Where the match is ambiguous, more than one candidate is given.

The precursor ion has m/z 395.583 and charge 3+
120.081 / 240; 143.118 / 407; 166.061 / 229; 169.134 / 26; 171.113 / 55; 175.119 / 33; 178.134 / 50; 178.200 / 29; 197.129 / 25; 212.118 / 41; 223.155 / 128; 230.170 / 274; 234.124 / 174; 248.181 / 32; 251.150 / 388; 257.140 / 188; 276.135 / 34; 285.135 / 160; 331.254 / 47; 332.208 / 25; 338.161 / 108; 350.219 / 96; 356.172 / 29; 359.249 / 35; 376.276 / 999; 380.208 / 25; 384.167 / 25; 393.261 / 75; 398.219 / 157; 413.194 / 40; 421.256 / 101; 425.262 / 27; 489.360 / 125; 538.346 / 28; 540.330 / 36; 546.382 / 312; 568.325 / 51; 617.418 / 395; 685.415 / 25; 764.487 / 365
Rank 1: AVIHFAGLK(tmt)
Assignment confidence: high, 99%
Monoisotopic mass: 1183.7280 Da | Explained intensity: 83% | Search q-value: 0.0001 | Protein: UDP-glucose 4-epimerase (Gale, Q8R059) | Taxon: Mus musculus
Explained peaks:
ion	m/z
y1	376.276
y2	489.360
y3	546.382
y4	617.418
y5	764.487
b2	171.113
b4	421.256
b5	568.325
y1-NH3	359.249
a2	143.118
a4	393.261
a5	540.330
internal-IH-CO	223.155
internal-IH	251.150
internal-HF-CO	257.140
internal-FAG	276.135
internal-HF	285.135
internal-VIH	350.219
internal-HFA	356.172
internal-IHF	398.219
internal-HFAG	413.194
imm(F)	120.081
tag ion	230.170

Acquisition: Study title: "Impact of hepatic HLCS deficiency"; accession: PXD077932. The biological source of the sample is Mus musculus. Sample conditions: run type: fraction series; material: liver; genotype: Hlcs floxed; time: 24 h fasted; tmt mix: eGFP-injected control and iCre-injected Hlcs liver knockout; fraction: 8. Proteolytic enzyme: trypsin. Which instrument and fragmentation? Orbitrap Fusion Lumos and HCD.